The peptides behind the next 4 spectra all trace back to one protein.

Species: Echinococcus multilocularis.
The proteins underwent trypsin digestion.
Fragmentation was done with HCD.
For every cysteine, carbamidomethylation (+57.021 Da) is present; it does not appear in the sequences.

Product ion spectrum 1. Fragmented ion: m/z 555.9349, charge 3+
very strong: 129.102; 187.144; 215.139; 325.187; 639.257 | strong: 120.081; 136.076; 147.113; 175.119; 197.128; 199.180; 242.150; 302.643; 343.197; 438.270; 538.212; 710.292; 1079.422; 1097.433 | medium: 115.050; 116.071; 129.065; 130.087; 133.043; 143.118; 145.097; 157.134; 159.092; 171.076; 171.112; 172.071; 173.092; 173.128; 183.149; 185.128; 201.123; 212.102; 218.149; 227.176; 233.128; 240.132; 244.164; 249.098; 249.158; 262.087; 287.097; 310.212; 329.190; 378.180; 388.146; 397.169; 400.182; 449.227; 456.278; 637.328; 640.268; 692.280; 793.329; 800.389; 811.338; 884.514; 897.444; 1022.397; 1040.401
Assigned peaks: y1+ (147.113), y2+ (218.149), y3+ (378.180), y4+ (538.212), y5+ (639.257), y6+ (710.292), y7+ (811.338), y10+ (1040.401), y11+ (1097.433), b2+ (129.065), b3+ (242.150), b4+ (343.197), b5+ (456.278), y1-H2O+ (129.102), y1-NH3+ (130.087), y2-NH3+ (201.123), y6-H2O+ (692.280), y7-H2O+ (793.329), y7-H2O++ (397.169), y10-H2O+ (1022.397), y11-H2O+ (1079.422), b4-H2O+ (325.187), b5-H2O+ (438.270), internal GG (115.050), internal IG-CO (143.118), internal TA-CO (145.097), internal AI-CO (157.134), internal IG (171.112), internal GGG (172.071), internal TA (173.092), internal AI (185.128), internal IT-CO (187.144), internal IT-H2O (197.128), internal II-CO (199.180), internal IT (215.139), internal II (227.176), internal TC (262.087), internal GGGD (287.097), immonium C(cam) (133.043)
Top hit: GAITIIGGGDTATCCAK [99%]

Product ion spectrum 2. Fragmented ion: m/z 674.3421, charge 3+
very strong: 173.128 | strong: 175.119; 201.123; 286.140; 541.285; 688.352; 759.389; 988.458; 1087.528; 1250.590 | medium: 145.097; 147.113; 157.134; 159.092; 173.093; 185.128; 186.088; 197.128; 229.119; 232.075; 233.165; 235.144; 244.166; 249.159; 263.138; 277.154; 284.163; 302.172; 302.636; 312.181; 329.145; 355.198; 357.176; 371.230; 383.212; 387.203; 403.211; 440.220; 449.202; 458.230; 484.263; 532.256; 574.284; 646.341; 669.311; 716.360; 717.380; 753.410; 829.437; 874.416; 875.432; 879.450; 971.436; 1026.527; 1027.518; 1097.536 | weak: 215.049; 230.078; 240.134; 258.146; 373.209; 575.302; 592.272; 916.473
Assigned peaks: y1+ (175.119), y2+ (312.181), y3+ (383.212), y4+ (484.263), y5+ (541.285), y6+ (688.352), y7+ (759.389), y8+ (874.416), y9+ (988.458), y10+ (1087.528), y11+ (1250.590), b2+ (201.123), b3+ (302.172), b4+ (373.209), y9-NH3+ (971.436), b3-H2O+ (284.163), b4-H2O+ (355.198), b8-H2O+ (753.410), b9-H2O+ (916.473), a2+ (173.128), internal TA-CO (145.097), internal AL-CO (157.134), internal TA (173.093), internal AL (185.128), internal DI (229.119), internal ND (230.078), internal YV-CO (235.144), internal IY-CO (249.159), internal YV (263.138), internal IY (277.154), internal LGD (286.140), internal VND (329.145), internal ALGD (357.176), internal GDIY (449.202)
Top hit: SLTALGDIYVNDAFGTAHR [99%]

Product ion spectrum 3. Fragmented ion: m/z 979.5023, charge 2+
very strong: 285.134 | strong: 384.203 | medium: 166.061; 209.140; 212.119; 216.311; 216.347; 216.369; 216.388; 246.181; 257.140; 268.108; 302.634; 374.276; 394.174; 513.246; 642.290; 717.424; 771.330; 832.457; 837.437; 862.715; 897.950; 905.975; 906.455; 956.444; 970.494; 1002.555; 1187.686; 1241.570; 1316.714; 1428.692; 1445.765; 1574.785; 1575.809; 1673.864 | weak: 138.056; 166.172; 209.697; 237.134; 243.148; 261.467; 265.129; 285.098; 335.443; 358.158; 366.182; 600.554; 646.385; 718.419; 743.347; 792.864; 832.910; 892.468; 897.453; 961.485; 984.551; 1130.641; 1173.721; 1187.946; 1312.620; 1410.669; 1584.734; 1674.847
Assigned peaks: y2+ (246.181), y3+ (374.276), y6+ (646.385), y7+ (717.424), y8+ (832.457), y10+ (1002.555), y11+ (1130.641), y12+ (1187.686), y13+ (1316.714), y14+ (1445.765), y15+ (1574.785), y16+ (1673.864), y16++ (837.437), y17++ (905.975), b2+ (285.134), b3+ (384.203), b4+ (513.246), b5+ (642.290), b6+ (771.330), b8+ (956.444), b11+ (1241.570), b12+ (1312.620), b15+ (1584.734), b15++ (792.864), b17++ (906.455), y10-H2O+ (984.551), b17-H2O++ (897.453), b17-NH3++ (897.950), a2+ (257.140), parent-H2O++ (970.494), internal HV-CO (209.140), internal HV (237.134), internal VEE (358.158)
Top hit: FHVEEEGKGLDATGNKVK [99%]

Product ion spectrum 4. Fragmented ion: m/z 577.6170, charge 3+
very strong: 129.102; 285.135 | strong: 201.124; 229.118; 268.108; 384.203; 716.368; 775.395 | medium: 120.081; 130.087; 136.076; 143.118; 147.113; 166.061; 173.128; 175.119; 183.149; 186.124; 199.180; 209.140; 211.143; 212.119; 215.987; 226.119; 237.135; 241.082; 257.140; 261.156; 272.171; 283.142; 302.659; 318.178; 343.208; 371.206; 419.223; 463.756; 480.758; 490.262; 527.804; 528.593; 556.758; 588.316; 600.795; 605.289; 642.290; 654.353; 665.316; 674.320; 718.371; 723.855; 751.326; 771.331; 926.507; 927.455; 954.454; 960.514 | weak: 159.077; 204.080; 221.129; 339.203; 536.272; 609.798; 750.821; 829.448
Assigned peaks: y1+ (147.113), y2+ (261.156), y3+ (318.178), y4+ (419.223), y5+ (490.262), y6+ (605.289), y7+ (718.371), y8+ (775.395), y10+ (960.514), y10++ (480.758), y12++ (609.798), y13++ (674.320), y14++ (723.855), y15+++ (528.593), b2+ (285.135), b3+ (384.203), b5+ (642.290), b6+ (771.331), y1-H2O+ (129.102), y1-NH3+ (130.087), y11-H2O++ (536.272), y12-H2O++ (600.795), y13-H2O++ (665.316), a2+ (257.140), internal TG (159.077), internal GK (186.124), internal VE-CO (201.124), internal HV-CO (209.140), internal VE (229.118), internal HV (237.135), immonium F (120.081)
Top hit: FHVEEEGKGLDATGNK [99%]

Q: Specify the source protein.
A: Phosphoglycerate kinase (EmuJ_001043100, A0A068YDR2).

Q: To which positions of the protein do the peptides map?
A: FHVEEEGKGLDATGNK (122-137), FHVEEEGKGLDATGNKVK (122-139), SLTALGDIYVNDAFGTAHR (151-169), GAITIIGGGDTATCCAK (364-380).

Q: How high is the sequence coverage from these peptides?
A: 12% of the protein: 54 of 433 residues.